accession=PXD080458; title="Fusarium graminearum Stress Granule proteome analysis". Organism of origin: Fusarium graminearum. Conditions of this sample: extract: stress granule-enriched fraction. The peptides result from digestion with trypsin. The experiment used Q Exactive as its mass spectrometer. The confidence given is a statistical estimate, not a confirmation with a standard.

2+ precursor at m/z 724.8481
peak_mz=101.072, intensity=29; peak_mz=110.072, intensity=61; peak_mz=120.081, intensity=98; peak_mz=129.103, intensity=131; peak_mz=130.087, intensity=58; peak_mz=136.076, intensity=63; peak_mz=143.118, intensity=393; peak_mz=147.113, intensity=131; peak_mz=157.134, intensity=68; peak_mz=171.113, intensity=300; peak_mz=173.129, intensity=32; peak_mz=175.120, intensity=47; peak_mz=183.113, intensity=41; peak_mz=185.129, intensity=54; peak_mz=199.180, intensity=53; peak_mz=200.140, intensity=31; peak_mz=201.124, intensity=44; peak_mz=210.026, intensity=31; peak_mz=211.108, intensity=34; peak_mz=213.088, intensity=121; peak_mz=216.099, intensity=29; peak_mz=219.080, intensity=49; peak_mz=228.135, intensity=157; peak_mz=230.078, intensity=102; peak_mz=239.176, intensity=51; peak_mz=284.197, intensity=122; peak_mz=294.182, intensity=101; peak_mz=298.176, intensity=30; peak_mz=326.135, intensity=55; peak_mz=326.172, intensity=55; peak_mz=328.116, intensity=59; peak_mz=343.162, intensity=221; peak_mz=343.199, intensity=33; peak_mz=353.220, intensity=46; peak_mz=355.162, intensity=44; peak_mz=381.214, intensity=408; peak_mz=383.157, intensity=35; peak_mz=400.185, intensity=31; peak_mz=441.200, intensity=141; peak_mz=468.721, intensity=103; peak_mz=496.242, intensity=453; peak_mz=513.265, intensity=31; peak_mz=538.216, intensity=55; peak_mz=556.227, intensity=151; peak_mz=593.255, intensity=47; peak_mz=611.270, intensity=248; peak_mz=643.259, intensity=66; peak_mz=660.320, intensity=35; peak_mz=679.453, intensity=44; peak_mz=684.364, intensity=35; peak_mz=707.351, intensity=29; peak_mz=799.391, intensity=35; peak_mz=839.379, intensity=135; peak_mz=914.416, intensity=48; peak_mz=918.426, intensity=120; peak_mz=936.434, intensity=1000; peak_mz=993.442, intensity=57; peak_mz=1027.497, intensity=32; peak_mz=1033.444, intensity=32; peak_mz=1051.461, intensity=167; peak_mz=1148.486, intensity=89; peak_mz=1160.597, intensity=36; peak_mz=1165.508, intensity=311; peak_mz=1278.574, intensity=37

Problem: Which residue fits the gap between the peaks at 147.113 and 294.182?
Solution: The separation is 147.069, consistent with phenylalanine (F) at residue mass 147.068.

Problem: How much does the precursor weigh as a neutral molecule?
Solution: 1447.682 Da, which is the difference m/z − 1.00728 multiplied by 2.

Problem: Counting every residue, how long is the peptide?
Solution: It contains 13 residues.

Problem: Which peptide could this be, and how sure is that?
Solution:
1) GLINDPDIDN[Deamidated]SFK, probability 99%

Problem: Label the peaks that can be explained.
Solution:
ion	m/z
y1+	147.113
y2+	294.182
y3+	381.214
y4+	496.242
y5+	611.270
y7+	839.379
y8+	936.434
y8++	468.721
y9+	1051.461
y10+	1165.508
b2+	171.113
b3+	284.197
b5+	513.265
y1-H2O+	129.103
y1-NH3+	130.087
y5-H2O+	593.255
y8-H2O+	918.426
y9-H2O+	1033.444
y10-NH3+	1148.486
a2+	143.118
int(IN-CO)	200.140
int(DP)	213.088
int(IN)	228.135
int(ND)	230.078
int(PDI)	326.172
int(DPD)	328.116
int(IND)	343.162
int(DPDI)	441.200
int(PDIDN[Deamidated])	556.227
int(PDIDN[Deamidated]S)	643.259
imm F	120.081

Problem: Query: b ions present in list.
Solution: b2, b3 and b5.